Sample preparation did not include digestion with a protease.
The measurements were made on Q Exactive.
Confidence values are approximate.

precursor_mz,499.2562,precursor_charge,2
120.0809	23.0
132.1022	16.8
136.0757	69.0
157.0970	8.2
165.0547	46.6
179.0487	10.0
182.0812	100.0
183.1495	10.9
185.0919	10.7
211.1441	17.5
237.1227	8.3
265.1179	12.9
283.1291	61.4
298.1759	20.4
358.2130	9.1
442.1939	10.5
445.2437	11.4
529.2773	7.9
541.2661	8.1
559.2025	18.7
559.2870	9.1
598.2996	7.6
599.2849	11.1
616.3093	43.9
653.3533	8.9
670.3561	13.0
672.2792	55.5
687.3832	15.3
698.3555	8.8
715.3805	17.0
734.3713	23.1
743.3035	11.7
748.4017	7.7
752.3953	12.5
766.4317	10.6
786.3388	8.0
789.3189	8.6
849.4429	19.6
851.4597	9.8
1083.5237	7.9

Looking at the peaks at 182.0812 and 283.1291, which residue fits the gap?
Gap 101.0479: threonine (T), residue mass 101.0477.

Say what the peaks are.
120.0809	immonium F
136.0757	immonium Y
157.0970	a2+
182.0812	y1+
183.1495	int(PL-CO)
185.0919	b2+
211.1441	int(PL)
265.1179	y2-H2O+
283.1291	y2+
298.1759	b3+
358.2130	int(PLF)
445.2437	b4+
529.2773	int(PLFNG)
559.2870	b5+
598.2996	b6-H2O+
599.2849	b6-NH3+
616.3093	b6+
687.3832	a7+
698.3555	b7-NH3+
715.3805	b7+

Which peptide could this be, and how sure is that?
SPLFNGVTY
Assignment confidence: near certain
Alternatives: none close

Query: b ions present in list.
b2, b3, b4, b5, b6 and b7.

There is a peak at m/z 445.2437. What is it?
m/z 445.2437 is assigned as b4+, that is, the first 4 residues (SPLF), charge 1+.

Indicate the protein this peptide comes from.
Phosphatidylinositol 4-kinase alpha (PI4KA, P42356), residues 311 to 319.

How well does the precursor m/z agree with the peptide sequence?
Theory gives m/z 499.2531; the error is then +6.2 ppm.